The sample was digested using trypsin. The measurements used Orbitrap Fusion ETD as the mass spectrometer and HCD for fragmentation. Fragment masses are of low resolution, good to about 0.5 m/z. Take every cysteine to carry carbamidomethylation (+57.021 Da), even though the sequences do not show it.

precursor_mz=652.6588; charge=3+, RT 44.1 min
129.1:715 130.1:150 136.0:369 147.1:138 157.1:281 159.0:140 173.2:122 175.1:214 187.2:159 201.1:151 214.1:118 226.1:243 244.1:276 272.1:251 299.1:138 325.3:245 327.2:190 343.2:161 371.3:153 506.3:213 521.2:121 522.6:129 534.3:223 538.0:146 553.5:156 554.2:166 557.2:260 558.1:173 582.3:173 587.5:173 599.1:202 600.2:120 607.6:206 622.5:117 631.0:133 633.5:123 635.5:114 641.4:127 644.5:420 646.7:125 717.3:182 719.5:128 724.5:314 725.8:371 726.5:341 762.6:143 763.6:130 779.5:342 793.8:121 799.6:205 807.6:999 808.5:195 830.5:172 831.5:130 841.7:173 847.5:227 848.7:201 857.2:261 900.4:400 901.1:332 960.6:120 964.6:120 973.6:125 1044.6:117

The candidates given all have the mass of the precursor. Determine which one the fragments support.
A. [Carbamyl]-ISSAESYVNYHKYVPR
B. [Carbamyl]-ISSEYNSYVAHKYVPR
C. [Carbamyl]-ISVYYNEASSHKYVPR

Answer: C

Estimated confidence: 90%
Fragment assignments:
a1: 129.1
imm(Y): 136.0
b1: 157.1
y1: 175.1
b2-H2O: 226.1
b2: 244.1
y2: 272.1
b3-H2O or y8 3+: 325.3
b3: 343.2
y3: 371.3
b4: 506.3
y4: 534.3
y10 2+: 587.5
y11 2+: 644.5
prec-H2O 3+: 646.7
y12 2+: 725.8
b13 2+: 793.8
y6: 799.6
y13 2+: 807.6
y14 2+: 857.2
y15 2+: 900.4
y8: 973.6
y9: 1044.6